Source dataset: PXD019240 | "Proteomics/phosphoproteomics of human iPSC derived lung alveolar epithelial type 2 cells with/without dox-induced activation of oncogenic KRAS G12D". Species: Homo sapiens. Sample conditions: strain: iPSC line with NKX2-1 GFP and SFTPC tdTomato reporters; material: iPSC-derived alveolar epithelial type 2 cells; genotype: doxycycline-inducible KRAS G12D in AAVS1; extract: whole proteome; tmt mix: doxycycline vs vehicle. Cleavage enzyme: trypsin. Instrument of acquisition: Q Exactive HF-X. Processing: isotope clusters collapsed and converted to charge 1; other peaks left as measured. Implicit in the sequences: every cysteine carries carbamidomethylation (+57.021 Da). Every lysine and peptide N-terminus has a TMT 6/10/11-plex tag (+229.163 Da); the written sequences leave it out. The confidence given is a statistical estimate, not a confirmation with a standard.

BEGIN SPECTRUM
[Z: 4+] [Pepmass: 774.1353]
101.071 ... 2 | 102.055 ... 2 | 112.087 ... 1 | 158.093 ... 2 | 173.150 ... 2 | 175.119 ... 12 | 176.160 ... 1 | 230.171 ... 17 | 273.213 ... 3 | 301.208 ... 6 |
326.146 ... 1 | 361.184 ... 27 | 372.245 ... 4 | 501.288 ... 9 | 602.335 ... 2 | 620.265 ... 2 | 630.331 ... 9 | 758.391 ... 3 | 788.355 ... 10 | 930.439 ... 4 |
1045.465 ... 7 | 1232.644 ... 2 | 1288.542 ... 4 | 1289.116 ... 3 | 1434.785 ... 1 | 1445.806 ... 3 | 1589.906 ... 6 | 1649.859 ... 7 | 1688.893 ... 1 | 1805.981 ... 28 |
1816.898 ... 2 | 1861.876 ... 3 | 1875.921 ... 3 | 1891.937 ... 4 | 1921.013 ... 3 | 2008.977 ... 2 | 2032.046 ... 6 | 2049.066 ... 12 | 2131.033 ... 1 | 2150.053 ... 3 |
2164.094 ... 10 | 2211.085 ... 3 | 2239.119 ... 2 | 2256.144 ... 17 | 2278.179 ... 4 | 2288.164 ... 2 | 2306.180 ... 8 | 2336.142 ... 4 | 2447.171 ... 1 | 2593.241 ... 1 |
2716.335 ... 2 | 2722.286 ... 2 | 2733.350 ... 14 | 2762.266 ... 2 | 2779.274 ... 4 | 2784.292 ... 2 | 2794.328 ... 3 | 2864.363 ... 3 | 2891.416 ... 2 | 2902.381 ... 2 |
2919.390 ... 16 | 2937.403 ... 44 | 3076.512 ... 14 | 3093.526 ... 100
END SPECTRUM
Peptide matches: {"AAEEQGDDQDSEKSKPAGSDGER": "99%"}
Elemental formula: C117[13C]12H208N33[15N]3O51
Monoisotopic mass: 3092.5103 Da
Explained intensity: 73%
Bond coverage: 15 of 22
Source protein: Heterogeneous nuclear ribonucleoprotein U-like protein 2 (HNRNPUL2, Q1KMD3)
Residues: 175-197
Precursor neutral mass: 3092.512 Da
Order not shown by the fragments: G6-D7, S11-E12, S14-K15, P16-A17, G18-D20, G21-E22
Fragment matches: 3093.526 = p, 1805.981 = y13, 361.184 = y3, 230.171 = intact tag, 2919.390 = b22, 2733.350 = b20, 2049.066 = y15, 175.119 = y1, 788.355 = y8, 2164.094 = y16, 630.331 = b4, 501.288 = b3, 2306.180 = b15, 1045.465 = b8, 2032.046 = y15-NH3, 1589.906 = y11, 301.208 = b1, 372.245 = b2, 1288.542 = b10, 2336.142 = y18, 930.439 = b7, 2278.179 = a15, 758.391 = b5, 273.213 = a1, 1921.013 = y14, 1861.876 = b13, 1232.644 = y10, 2902.381 = b22-NH3, 2288.164 = b15-H2O, 2716.335 = b20-NH3, 620.265 = y6, 102.055 = imm(E), 101.071 = imm(Q), 158.093 = y1-NH3, 602.335 = a4, 2722.286 = y21, 2891.416 = a22, 2447.171 = y19-NH3, 2593.241 = y20, 112.087 = imm(R-NH3)